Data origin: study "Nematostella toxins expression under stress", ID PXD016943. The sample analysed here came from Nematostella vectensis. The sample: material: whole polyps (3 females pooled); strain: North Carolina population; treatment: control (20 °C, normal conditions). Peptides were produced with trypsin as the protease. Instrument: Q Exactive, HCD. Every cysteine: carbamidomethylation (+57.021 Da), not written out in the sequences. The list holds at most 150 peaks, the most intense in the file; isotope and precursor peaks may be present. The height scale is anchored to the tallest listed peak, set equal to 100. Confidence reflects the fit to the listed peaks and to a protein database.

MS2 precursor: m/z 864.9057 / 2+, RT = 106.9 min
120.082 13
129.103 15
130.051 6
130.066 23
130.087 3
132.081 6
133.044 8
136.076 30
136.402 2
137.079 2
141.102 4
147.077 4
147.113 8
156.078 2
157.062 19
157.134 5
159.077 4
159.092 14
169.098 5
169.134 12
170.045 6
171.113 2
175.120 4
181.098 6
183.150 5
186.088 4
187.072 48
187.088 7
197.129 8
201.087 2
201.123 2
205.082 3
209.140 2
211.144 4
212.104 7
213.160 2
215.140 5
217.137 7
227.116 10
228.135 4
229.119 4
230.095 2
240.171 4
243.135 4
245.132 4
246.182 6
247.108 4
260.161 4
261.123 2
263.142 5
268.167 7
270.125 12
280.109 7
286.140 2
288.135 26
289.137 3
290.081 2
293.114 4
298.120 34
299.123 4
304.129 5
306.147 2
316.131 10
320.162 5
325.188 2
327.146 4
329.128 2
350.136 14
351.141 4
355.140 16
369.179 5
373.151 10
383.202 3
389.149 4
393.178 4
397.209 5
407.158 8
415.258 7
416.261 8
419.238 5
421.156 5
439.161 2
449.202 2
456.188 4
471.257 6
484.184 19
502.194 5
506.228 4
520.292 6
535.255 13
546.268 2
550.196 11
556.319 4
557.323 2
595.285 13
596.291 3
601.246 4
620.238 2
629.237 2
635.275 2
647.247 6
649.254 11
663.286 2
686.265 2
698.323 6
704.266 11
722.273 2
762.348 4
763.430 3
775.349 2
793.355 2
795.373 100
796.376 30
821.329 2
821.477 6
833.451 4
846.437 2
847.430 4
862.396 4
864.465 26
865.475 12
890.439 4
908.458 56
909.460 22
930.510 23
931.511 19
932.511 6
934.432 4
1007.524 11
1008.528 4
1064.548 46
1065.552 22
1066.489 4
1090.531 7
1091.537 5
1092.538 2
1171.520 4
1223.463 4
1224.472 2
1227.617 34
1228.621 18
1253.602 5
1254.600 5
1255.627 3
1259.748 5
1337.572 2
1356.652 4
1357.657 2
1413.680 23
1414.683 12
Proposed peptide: EWGEYGVLPYCEVK
Confidence: 99%
Lower-ranked matches: none found
PTMs: only the fixed ones
Molecular formula: C80H113N17O24S
Calculated mass: 1727.7865 Da
Cleavages seen: 11 of 13
Order taken from the database: E1-W2, C11-E12
Identified fragments:
y6+	795.373
y7+	908.458
GE internal	187.072
y9+	1064.548
y10+	1227.617
b2-H2O+	298.120
Y immonium	136.076
y6+ iso1	796.376
a2+	288.135
y12+	1413.680
y9+ iso1	1065.552
y7+ iso1	909.460
b4-H2O+	484.184
y10+ iso1	1228.621
b3-H2O+	355.140
y1-H2O+	129.103
GEY internal	350.136
W immonium	159.092
y4+	535.255
y12+ iso1	1414.683
PYCE internal	550.196
y8+	1007.524
b6-H2O+	704.266
b3+	373.151
b2+	316.131
C(cam) immonium	133.044
y1+	147.113
GEYG internal	407.158
b5-H2O+	647.247
y5+	698.323
y2+	246.182
b4+	502.194
PYC internal	421.156
YGV internal	320.162
LP-CO internal	183.150
y11+	1356.652
y8+ iso1	1008.528
CEV internal	389.149
EY internal	293.114
y7-H2O+	890.439
b8+	934.432
LP internal	211.144
GEY internal iso1	351.141
GE-CO internal	159.077
b2-H2O+ iso1	299.123
EV internal	229.119
a2+ iso1	289.137
y1-NH3+	130.087
Y immonium iso1	137.079
VL internal	213.160
PY internal	261.123
CE internal	290.081
y11+ iso1	1357.657
EYGV internal	449.202
EV-CO internal	201.123